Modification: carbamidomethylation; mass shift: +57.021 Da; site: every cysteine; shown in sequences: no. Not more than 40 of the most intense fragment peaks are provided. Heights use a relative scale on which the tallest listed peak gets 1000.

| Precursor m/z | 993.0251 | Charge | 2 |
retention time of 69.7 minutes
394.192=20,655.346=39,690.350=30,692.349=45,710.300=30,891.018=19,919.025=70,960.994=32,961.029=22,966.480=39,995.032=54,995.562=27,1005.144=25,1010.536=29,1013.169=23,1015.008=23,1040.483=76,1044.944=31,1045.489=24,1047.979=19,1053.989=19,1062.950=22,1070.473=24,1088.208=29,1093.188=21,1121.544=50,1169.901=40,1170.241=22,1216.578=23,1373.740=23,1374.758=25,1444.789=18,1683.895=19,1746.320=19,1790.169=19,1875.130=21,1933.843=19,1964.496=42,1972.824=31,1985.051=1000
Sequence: VNPVMAGINPLDYNVIAGK
Conf.: 0.60
Other candidates: something unlisted, probability 0.40
Neutral mass: 1984.036 Da
Interpreted peaks: y13 (1373.74), y14 (1444.79), prec (1985.05)

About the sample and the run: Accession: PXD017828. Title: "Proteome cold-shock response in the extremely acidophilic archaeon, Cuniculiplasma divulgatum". Sample from Cuniculiplasma divulgatum. Sample conditions: strain: S5 (JCM 30642T); material: cells; medium: modified DSMZ medium 88. The protease here was trypsin.